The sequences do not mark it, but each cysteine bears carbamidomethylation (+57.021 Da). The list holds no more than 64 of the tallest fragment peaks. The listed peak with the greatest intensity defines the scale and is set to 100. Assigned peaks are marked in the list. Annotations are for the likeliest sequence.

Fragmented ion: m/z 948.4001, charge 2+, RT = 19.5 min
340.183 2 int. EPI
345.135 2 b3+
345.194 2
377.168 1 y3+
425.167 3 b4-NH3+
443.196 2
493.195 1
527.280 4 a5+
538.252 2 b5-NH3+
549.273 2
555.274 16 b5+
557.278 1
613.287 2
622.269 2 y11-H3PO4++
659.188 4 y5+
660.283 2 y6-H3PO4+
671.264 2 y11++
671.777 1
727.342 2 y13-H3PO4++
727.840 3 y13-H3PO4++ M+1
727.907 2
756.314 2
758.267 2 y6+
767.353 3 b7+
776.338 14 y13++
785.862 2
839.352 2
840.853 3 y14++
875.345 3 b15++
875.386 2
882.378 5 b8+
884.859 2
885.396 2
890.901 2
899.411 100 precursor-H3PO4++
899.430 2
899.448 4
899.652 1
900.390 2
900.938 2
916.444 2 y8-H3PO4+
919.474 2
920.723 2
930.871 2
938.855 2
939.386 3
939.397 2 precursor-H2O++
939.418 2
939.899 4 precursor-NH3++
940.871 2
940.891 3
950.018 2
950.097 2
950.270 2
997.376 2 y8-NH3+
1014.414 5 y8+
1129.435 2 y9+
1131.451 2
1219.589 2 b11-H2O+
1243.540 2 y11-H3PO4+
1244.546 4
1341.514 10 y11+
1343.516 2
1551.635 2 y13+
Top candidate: SQEPIPDDQKVS(+79.97)DDDK (confident)
Modifications: phosphorylation on S12
Formula: C74H119N20O36P
Monoisotopic mass: 1894.7833 Da
Mass error: +1.2 ppm
Matched intensity: 75%
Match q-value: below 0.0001
Protein match: Protein LYRIC (MTDH, Q86UE4)

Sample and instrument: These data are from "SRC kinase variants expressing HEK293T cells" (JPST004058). Organism: Homo sapiens. Recorded for this sample: strain: HEK293T; material: cell lysate; extract: TiO2 phosphopeptide enrichment. Digestion: trypsin.